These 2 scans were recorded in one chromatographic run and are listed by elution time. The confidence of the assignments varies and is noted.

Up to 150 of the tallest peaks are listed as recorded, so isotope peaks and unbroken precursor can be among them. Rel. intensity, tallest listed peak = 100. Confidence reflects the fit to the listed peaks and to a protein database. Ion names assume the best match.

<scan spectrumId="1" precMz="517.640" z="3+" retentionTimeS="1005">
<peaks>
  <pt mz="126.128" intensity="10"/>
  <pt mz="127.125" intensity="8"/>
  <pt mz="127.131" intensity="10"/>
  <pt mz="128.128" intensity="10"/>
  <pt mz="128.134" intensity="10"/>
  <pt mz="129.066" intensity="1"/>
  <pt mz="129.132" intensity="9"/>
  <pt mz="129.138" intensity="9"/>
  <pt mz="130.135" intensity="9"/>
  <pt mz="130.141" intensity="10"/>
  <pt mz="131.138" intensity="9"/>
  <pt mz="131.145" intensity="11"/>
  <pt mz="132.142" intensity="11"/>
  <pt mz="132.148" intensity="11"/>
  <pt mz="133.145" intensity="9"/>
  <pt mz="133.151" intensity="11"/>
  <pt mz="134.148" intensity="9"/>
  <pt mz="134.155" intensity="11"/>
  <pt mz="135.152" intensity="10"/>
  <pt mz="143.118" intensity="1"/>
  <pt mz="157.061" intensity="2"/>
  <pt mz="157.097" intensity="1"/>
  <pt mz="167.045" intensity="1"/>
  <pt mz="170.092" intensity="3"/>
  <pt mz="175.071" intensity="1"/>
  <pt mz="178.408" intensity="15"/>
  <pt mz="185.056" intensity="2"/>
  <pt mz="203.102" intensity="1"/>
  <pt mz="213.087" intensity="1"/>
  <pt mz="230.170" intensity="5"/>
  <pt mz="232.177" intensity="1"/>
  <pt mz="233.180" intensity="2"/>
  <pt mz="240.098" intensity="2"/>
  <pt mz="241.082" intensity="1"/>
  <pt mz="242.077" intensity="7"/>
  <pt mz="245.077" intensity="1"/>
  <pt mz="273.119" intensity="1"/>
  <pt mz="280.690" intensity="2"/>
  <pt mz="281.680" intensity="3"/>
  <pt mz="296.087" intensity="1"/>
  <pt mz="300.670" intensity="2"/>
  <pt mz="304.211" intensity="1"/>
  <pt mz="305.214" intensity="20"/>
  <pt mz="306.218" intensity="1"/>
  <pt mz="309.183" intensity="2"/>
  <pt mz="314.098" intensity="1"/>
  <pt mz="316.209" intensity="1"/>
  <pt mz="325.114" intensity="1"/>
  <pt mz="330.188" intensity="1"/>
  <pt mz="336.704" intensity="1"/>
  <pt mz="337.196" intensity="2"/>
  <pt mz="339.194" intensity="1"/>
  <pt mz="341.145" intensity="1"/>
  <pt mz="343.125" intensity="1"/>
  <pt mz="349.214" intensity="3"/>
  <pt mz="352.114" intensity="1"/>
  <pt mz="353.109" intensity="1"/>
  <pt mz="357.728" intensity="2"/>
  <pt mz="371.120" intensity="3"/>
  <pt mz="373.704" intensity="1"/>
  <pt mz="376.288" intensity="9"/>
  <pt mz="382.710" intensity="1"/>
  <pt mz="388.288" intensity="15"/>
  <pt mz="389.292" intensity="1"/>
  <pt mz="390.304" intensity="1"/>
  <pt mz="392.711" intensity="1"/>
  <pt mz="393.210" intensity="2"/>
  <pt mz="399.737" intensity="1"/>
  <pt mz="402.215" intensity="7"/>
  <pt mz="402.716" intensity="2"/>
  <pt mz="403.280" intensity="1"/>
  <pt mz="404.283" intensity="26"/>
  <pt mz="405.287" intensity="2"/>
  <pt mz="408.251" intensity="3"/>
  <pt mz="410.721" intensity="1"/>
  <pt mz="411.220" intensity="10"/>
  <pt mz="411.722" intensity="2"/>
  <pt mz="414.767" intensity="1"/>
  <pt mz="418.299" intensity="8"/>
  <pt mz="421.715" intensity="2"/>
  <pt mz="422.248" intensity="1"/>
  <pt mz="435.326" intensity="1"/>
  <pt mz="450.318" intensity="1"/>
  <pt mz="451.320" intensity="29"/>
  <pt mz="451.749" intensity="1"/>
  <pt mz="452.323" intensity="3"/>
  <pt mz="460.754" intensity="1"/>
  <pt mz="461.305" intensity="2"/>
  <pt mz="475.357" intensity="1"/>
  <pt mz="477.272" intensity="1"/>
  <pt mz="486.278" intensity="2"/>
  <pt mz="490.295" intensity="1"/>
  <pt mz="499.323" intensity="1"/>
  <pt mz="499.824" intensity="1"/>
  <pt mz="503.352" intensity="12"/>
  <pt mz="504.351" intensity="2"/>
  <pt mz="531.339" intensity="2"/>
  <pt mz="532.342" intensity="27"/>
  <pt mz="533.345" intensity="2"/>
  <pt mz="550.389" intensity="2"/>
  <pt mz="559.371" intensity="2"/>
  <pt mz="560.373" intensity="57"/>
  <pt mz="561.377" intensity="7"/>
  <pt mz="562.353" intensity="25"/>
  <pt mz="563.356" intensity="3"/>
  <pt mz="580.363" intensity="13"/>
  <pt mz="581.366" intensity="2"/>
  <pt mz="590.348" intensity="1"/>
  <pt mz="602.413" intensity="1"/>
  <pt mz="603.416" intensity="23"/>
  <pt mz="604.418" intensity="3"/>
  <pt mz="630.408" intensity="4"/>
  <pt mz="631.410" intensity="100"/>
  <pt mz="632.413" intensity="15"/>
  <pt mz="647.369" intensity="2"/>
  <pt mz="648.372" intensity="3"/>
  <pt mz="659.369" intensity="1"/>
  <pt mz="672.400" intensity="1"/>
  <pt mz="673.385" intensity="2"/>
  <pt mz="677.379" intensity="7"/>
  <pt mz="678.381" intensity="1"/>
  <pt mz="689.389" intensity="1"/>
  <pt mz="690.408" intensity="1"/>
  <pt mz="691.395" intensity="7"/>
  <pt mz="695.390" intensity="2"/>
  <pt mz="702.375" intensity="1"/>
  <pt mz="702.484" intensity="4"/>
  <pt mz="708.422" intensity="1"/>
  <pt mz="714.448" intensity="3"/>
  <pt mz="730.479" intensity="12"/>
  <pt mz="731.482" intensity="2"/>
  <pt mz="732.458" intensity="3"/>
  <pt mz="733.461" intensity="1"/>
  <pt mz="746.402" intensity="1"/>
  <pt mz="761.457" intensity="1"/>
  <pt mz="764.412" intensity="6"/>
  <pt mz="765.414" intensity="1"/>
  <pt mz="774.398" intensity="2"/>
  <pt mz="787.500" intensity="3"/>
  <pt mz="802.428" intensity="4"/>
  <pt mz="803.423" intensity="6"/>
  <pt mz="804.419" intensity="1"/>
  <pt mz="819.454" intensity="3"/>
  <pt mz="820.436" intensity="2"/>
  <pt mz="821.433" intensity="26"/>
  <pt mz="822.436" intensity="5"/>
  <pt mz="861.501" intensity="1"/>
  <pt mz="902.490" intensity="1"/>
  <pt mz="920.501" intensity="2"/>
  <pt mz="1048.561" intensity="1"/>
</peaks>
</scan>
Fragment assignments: {"451.320": "y1", "580.363": "y2", "677.379": "y3", "339.194": "y3++", "764.412": "y4", "382.710": "y4++", "821.433": "y5", "411.220": "y5++", "920.501": "y6", "460.754": "y6++", "1048.561": "y8", "404.283": "b1", "503.352": "b2", "560.373": "b3", "631.410": "b4", "730.479": "b5", "787.500": "b6", "562.353": "y2-H2O", "281.680": "y2-H2O++", "659.369": "y3-H2O", "330.188": "y3-H2O++", "746.402": "y4-H2O", "373.704": "y4-H2O++", "803.423": "y5-H2O", "402.215": "y5-H2O++", "902.490": "y6-H2O", "451.749": "y6-H2O++", "376.288": "a1", "475.357": "a2", "603.416": "a4", "702.484": "a5", "129.066": "int(GA)", "157.061": "int(SD[-18.0106]-CO)", "157.097": "int(VG)", "167.045": "int(SD[-18.0106]-H2O)", "185.056": "int(SD[-18.0106])", "242.077": "int(GSD[-18.0106])", "296.087": "int(SD[-18.0106]E-H2O)", "314.098": "int(SD[-18.0106]E)", "341.145": "int(VGSD[-18.0106])", "371.120": "int(GSD[-18.0106]E)", "305.214": "cleaved tag", "126.128": "tag reporter", "127.125": "tag reporter", "127.131": "tag reporter", "128.128": "tag reporter", "128.134": "tag reporter", "129.132": "tag reporter", "129.138": "tag reporter", "130.135": "tag reporter", "130.141": "tag reporter", "131.138": "tag reporter", "131.145": "tag reporter", "132.142": "tag reporter", "132.148": "tag reporter", "133.145": "tag reporter", "133.151": "tag reporter", "134.148": "tag reporter", "134.155": "tag reporter", "135.152": "tag reporter", "306.218": "cleaved tag 13C", "402.716": "y5-H2O++ 13C", "405.287": "b1 13C", "411.722": "y5++ 13C", "452.323": "y1 13C", "504.351": "b2 13C", "561.377": "b3 13C", "563.356": "y2-H2O 13C", "581.366": "y2 13C", "604.418": "a4 13C", "632.413": "b4 13C", "678.381": "y3 13C", "731.482": "b5 13C", "765.414": "y4 13C", "804.419": "y5-H2O 13C", "822.436": "y5 13C"}
Interpretation: [+304.2071]-VVGAVGSD[-18.0106]EK[+304.2071]
Estimated confidence: 80%
Lower-ranked matches: [+304.2071]-VVGAVGS[-18.0106]DEK[+304.2071] (10%)
Same sequence; the site is what is uncertain.
Protein match: Prostaglandin reductase 1 (PTGR1, Q14914)

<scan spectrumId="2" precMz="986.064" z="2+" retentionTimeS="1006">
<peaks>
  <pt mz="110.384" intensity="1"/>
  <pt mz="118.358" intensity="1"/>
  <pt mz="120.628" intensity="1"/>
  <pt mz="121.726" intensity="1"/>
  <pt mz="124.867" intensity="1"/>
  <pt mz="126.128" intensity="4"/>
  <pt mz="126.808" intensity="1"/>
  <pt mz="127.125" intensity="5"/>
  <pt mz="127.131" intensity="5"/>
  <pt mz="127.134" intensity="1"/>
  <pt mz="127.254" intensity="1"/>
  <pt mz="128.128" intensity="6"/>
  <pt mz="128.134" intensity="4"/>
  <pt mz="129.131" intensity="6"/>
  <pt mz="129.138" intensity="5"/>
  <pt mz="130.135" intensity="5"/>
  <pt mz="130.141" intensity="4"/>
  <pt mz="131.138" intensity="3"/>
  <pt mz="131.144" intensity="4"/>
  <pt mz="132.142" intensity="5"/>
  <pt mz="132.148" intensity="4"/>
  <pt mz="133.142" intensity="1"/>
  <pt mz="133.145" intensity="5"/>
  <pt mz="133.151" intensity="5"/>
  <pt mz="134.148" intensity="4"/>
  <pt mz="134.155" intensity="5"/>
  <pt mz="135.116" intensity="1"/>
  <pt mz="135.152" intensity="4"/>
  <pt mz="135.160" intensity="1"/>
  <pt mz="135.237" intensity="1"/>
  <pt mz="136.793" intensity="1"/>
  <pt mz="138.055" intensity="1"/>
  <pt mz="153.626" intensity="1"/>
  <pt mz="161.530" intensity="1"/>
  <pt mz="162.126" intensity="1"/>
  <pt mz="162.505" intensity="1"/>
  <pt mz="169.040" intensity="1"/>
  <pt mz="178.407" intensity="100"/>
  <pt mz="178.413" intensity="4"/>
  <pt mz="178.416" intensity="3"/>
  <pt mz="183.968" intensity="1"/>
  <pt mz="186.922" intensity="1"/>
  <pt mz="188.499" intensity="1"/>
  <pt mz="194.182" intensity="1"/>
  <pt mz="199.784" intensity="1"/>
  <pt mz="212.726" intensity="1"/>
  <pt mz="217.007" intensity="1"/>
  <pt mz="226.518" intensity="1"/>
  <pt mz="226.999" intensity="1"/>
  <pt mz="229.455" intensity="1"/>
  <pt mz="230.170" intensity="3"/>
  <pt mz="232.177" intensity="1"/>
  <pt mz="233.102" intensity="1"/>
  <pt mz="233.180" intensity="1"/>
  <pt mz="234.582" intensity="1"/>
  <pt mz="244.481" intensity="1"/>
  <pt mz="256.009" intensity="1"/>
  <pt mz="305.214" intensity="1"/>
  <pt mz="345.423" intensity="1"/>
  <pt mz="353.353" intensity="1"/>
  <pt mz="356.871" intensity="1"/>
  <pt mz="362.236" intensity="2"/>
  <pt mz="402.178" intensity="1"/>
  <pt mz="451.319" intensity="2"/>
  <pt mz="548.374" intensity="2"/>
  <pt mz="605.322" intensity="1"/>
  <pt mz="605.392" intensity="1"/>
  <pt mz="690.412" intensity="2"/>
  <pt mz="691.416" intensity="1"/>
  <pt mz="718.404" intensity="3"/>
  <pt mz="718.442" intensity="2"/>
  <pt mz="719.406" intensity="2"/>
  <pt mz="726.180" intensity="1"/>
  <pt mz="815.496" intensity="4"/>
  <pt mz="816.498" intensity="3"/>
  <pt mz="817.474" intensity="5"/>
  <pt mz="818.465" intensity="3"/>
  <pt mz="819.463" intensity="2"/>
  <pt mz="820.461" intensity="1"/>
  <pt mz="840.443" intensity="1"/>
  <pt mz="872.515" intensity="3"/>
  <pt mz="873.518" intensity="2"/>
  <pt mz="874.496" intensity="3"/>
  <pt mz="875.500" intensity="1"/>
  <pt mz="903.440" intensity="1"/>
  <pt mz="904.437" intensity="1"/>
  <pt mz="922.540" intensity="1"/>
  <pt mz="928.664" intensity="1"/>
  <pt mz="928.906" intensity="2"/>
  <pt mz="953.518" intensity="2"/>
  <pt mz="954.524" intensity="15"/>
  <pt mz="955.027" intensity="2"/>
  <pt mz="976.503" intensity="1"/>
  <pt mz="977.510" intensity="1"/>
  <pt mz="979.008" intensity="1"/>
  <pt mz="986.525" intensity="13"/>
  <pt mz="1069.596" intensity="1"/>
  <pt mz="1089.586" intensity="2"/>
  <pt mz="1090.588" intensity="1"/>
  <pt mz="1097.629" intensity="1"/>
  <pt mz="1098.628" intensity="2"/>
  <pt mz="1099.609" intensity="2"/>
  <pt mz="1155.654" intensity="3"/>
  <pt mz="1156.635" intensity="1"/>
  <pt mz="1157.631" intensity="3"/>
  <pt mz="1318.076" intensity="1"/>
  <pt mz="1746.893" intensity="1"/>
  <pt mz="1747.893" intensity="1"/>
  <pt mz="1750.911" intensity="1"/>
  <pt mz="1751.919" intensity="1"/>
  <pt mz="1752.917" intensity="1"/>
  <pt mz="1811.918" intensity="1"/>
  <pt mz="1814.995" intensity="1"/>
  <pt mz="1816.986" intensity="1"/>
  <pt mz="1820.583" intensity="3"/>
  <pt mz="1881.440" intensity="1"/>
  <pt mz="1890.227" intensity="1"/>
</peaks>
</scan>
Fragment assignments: {"451.319": "y1", "548.374": "y2", "605.392": "y3", "718.442": "y4", "815.496": "y5", "872.515": "y6", "1097.629": "y8", "362.236": "b1", "605.322": "b4", "718.404": "b5", "817.474": "b6", "874.496": "b7", "1099.609": "b9", "1156.635": "b10", "690.412": "a5", "305.214": "cleaved tag", "126.128": "tag reporter", "127.125": "tag reporter", "127.131": "tag reporter", "127.134": "tag reporter", "128.128": "tag reporter", "128.134": "tag reporter", "129.131": "tag reporter", "129.138": "tag reporter", "130.135": "tag reporter", "130.141": "tag reporter", "131.138": "tag reporter", "131.144": "tag reporter", "132.142": "tag reporter", "132.148": "tag reporter", "133.142": "tag reporter", "133.145": "tag reporter", "133.151": "tag reporter", "134.148": "tag reporter", "134.155": "tag reporter", "135.152": "tag reporter", "135.160": "tag reporter", "691.416": "a5 13C", "719.406": "b5 13C", "816.498": "y5 13C", "873.518": "y6 13C", "875.500": "b7 13C"}
Interpretation: [+304.2071]-GEGGIVGPQGPP[+15.9949]GPK[+304.2071]
Estimated confidence: 75%
Lower-ranked matches: anything else (25%)

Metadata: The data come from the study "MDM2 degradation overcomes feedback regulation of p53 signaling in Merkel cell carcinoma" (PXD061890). Sample species: Homo sapiens. Enzymatic digestion was performed using trypsin. The mass spectrometer used was Orbitrap Fusion Lumos, with HCD as the fragmentation method.